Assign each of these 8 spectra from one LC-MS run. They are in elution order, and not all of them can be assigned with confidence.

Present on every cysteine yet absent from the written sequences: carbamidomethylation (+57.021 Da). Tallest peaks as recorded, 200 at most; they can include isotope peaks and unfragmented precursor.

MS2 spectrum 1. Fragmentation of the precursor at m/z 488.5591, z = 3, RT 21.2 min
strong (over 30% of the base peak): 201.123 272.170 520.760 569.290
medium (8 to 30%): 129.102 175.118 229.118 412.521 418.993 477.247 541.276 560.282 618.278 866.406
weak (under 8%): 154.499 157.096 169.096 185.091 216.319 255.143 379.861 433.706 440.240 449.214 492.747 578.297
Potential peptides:
  VEPSSQSPGRS(+79.97)PR, probability 65%
  VEPSSQS(+79.97)PGRSPR, probability 15%
  VEPSS(+79.97)QSPGRSPR, probability 5%
Protein match: ELKS/Rab6-interacting/CAST family member 1 (ERC1, Q8IUD2)
Marked peaks (first sequence): y1 (175.118), y2 (272.170), y11^2+ (618.278), y11^3+ (412.521), b2 (229.118), y2-NH3 (255.143), y9-H3PO4^2+ (477.247), y10-H3PO4^2+ (520.760), y11-H3PO4^2+ (569.290), a2 (201.123), internal-PS-CO (157.096), internal-PS (185.091)

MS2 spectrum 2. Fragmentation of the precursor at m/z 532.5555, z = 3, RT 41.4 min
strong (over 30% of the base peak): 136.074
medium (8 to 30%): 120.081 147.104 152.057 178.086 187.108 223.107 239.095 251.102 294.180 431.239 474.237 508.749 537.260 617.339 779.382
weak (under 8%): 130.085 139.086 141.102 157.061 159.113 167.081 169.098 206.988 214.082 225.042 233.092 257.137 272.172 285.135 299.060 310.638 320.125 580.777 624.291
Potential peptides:
  YSSSGS(+79.97)PANSFHFK, probability 98%
Chemical formula: C68H95N18O25P
Mass error: -0.4 ppm
Bonds covered: 5 of 13
Protein match: Eukaryotic elongation factor 2 kinase (EEF2K, O00418)
Marked peaks: y2 (294.180), y3 (431.239), y6 (779.382), y8^2+ (474.237), b2 (251.102), y1-NH3 (130.085), y9-H3PO4^2+ (508.749), y10-H3PO4^2+ (537.260), y11-H3PO4^2+ (580.777), y12-H3PO4^2+ (624.291), b2-H2O (233.092), b3-H2O (320.125), a2 (223.107), internal-PA-CO (141.102), internal-PA (169.098), internal-FH-CO (257.137), internal-FH (285.135), imm. F (120.081), imm. Y (136.074)

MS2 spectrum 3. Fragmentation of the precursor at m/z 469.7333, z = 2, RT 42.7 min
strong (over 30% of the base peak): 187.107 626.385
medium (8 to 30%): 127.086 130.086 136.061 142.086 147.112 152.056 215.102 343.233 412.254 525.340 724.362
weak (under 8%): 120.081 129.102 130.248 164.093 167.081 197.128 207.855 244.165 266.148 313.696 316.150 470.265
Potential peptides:
  DVTLS(+79.97)PVK, probability 99%
Chemical formula: C38H68N9O16P
Mass error: -0.1 ppm
Bonds covered: 4 of 7
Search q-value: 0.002
Protein match: Biorientation of chromosomes in cell division protein 1-like 1 (BOD1L1, Q8NFC6)
Marked peaks: y1 (147.112), y3 (343.233), y6 (724.362), b2 (215.102), b3 (316.150), y1-H2O (129.102), y1-NH3 (130.086), y4-H3PO4 (412.254), y5-H3PO4 (525.340), y6-H3PO4 (626.385), y6-H3PO4^2+ (313.696), a2 (187.107), internal-PV (197.128)

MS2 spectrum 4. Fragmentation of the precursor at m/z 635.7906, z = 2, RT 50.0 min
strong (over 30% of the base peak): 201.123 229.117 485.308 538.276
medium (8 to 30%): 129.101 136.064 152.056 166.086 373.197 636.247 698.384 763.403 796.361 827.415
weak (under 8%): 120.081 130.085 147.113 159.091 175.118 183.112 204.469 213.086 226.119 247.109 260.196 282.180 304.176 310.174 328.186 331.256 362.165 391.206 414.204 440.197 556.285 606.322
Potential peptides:
  DLVM(+15.99)GSS(+79.97)PQLK, probability 75%
  DLVM(+15.99)GS(+79.97)SPQLK, probability 20%
Protein match: Ankyrin repeat domain-containing protein SOWAHC (SOWAHC, Q53LP3)
Marked peaks (first sequence): y1 (147.113), y2 (260.196), y4 (485.308), y7 (796.361), b2 (229.117), b3 (328.186), y1-H2O (129.101), y1-NH3 (130.085), y7-H3PO4 (698.384), b3-H2O (310.174), a2 (201.123), internal-PQ (226.119), internal-VM(+15.99) (247.109)

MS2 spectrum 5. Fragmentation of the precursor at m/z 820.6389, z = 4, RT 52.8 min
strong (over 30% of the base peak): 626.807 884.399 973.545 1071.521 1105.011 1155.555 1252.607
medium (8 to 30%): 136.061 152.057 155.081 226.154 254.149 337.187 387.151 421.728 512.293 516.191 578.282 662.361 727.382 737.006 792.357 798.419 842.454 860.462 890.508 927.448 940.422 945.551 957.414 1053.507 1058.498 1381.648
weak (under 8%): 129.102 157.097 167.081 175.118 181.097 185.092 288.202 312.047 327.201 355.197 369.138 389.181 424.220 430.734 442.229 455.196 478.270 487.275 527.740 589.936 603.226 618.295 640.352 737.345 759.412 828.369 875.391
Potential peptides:
  T(+79.97)PPRDLPTIPGVTSPSSDEPPMEASQSHLR, probability 99%
Chemical formula: C136H220N39O51PS
Mass error: -0.4 ppm
Bonds covered: 13 of 29
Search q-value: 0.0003
Protein match: Eukaryotic translation initiation factor 4E-binding protein 1 (EIF4EBP1, Q13541)
Marked peaks: y1 (175.118), y2 (288.202), y4 (512.293), y5 (640.352), y6 (727.382), y7 (798.419), y9 (1058.498), y10 (1155.555), y10^2+ (578.282), y11 (1252.607), y11^2+ (626.807), y12 (1381.648), y14^2+ (792.357), y16^2+ (884.399), y16^3+ (589.936), y21^2+ (1105.011), y21^3+ (737.006), b9 (1071.521), y11-NH3^2+ (618.295), y16-H2O^2+ (875.391), b2-H3PO4 (181.097), b6-H3PO4 (662.361), b7-H3PO4 (759.412), b8-H3PO4 (860.462), b8-H2O (940.422), b8-H3PO4^2+ (430.734), b9-H3PO4 (973.545), b9-H2O (1053.507), b9-H3PO4^2+ (487.275), internal-GV-CO (129.102), internal-PG (155.081), internal-GV (157.097), internal-SP-H2O (167.081), internal-SP (185.092), internal-PGV (254.149), internal-PGVT (355.197), internal-PSSD (387.151), internal-PGVTS (442.229), internal-EPPM (455.196), internal-PSSDE (516.191), y21^3+ isotope (737.345)

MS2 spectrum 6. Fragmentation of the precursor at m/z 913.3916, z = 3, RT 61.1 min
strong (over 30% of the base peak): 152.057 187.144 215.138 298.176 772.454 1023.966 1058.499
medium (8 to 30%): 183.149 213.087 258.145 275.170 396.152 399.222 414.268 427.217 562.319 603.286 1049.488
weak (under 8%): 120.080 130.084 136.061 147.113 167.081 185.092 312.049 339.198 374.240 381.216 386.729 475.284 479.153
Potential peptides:
  TLT(+79.97)EPSVDFNHSDDFT(+79.97)PISTVQK, probability 50%
  TLT(+79.97)EPSVDFNHS(+79.97)DDFTPISTVQK, probability 15%
  T(+79.97)LTEPSVDFNHSDDFT(+79.97)PISTVQK, probability 10%
  TLT(+79.97)EPS(+79.97)VDFNHSDDFTPISTVQK, probability 5%
Marked peaks (first sequence): y1 (147.113), y2 (275.170), y3 (374.240), y4 (475.284), y5 (562.319), y7 (772.454), y7^2+ (386.729), b2 (215.138), b3 (396.152), y1-NH3 (130.084), y2-NH3 (258.145), y19-H3PO4^2+ (1058.499), b3-H3PO4 (298.176), b4-H3PO4 (427.217), a2 (187.144), internal-PS-H2O (167.081), internal-PS (185.092), internal-PIST (399.222), imm. F (120.080)

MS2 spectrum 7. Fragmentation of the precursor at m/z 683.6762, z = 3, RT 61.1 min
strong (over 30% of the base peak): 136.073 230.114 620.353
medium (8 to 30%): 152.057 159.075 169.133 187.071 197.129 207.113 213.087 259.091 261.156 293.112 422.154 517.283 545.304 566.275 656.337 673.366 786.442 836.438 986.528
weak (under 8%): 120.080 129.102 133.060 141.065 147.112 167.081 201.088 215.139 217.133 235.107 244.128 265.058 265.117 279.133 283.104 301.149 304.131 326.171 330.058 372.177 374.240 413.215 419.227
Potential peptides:
  DAYEELLTQAEIQGNINK, probability 90%
Chemical formula: C88H141N23O33
Mass error: +0.3 ppm
Bonds covered: 8 of 17
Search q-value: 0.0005
Protein match: Ras GTPase-activating-like protein IQGAP2 (IQGAP2, Q13576)
Marked peaks: y1 (147.112), y2 (261.156), y3 (374.240), y5 (545.304), y6 (673.366), y7 (786.442), y9 (986.528), b2 (187.071), y1-H2O (129.102), y2-NH3 (244.128), y6-NH3 (656.337), a2 (159.075), internal-TQA (301.149), internal-EEL (372.177), internal-IQGN (413.215), internal-YEE (422.154)

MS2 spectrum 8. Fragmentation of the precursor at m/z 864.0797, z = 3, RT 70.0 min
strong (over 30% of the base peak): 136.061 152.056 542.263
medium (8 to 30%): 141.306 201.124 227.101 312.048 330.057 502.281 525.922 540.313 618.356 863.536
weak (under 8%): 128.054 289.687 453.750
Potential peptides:
  TVS(+79.97)FSAIEVVPAPEPPPAT(+79.97)PPQAK, probability 25%
  TVSFS(+79.97)AIEVVPAPEPPPAT(+79.97)PPQAK, probability 20%
  TVS(+79.97)FS(+79.97)AIEVVPAPEPPPATPPQAK, probability 10%
Marked peaks (first sequence): y5 (540.313), y10^2+ (542.263), b2 (201.124)

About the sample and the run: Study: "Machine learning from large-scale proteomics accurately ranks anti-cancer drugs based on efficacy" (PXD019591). Taxonomy: Homo sapiens. Enzyme used for proteolysis: trypsin. Recorded on Q Exactive Plus.